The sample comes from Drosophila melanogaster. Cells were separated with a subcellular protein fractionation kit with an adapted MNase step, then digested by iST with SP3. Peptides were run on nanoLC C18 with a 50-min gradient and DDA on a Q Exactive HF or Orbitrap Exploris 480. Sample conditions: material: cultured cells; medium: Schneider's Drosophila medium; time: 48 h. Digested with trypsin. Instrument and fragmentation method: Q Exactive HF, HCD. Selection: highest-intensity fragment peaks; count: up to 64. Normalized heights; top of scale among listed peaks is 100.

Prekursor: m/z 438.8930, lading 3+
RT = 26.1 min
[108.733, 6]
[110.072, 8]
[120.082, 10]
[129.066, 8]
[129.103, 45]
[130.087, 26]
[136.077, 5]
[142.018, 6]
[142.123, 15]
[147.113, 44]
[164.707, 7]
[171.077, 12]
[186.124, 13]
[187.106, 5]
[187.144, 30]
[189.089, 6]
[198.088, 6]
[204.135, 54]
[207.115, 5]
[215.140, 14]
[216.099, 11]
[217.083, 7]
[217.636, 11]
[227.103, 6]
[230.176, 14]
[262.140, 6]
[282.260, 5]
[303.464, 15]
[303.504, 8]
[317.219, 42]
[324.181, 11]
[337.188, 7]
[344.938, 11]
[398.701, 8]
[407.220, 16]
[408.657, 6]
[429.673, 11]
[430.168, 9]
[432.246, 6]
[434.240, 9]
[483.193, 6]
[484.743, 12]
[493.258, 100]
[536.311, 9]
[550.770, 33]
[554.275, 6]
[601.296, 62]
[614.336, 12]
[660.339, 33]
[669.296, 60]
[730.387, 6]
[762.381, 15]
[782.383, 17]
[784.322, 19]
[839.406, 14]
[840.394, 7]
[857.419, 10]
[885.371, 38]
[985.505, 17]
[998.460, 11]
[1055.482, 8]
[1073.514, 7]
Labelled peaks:
- 147.11: y1
- 204.14: y2
- 317.22: y3
- 432.25: y4
- 985.51: y9
- 493.26: y9^2+
- 550.77: y10^2+
- 601.30: y11^2+
- 215.14: b2
- 998.46: b9
- 129.10: y1-H2O
- 130.09: y1-NH3
- 186.12: y2-H2O
- 187.11: y2-NH3
- 484.74: y9-NH3^2+
- 187.14: a2
- 189.09: int TD-CO
- 217.08: int TD
- 669.30: int PNRGED
Candidate: ITDPNRGEDIGK
Assignment confidence: confident, 99%
Molecular formula: C54H91N17O21; Monoisotopic mass: 1313.6575 Da; Precursor error: -0.3 ppm; Share of listed intensity explained: 56%; Bond coverage: 7 of 11; Stretches of unproven order: P4-E8